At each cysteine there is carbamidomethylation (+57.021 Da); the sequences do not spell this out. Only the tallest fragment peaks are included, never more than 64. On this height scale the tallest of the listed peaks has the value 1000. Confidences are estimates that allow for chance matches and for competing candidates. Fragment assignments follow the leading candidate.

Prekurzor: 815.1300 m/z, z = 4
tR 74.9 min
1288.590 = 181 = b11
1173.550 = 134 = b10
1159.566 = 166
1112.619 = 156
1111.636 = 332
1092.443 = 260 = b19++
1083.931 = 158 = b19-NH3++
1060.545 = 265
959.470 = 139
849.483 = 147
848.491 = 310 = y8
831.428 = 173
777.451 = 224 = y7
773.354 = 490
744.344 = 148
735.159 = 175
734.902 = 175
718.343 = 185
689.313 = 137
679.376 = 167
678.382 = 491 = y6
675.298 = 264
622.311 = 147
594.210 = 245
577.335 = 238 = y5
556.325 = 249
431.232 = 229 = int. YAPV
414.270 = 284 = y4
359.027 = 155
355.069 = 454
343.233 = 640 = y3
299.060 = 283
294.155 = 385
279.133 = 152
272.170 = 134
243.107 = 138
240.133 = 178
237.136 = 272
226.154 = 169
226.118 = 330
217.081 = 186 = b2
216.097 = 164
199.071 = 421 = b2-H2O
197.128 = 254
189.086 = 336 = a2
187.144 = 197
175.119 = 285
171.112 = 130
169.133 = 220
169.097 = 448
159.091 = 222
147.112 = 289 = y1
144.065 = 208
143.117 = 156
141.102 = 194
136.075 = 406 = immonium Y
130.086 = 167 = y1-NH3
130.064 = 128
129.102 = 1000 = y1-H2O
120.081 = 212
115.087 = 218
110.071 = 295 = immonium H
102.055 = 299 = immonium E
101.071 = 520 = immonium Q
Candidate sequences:
#1 DTQSEDRVELDSQSPHDEDPQAVTYAPVK selected as M+1 [0.90]
Formula: C136H210N38O55 | Bonds covered: 11 of 28 | From protein: Leukocyte immunoglobulin-like receptor subfamily B member 3 (LILRB3, O75022) | Observed mass: 3256.491 Da (M+1 peak)

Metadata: The sample analysed here came from Homo sapiens. Experimental condition: material: peripheral blood mononuclear cells; treatment: inflammatory stimulation plus dexamethasone; extract: cytoplasmic proteins. Digest: trypsin. Fragmentation = HCD.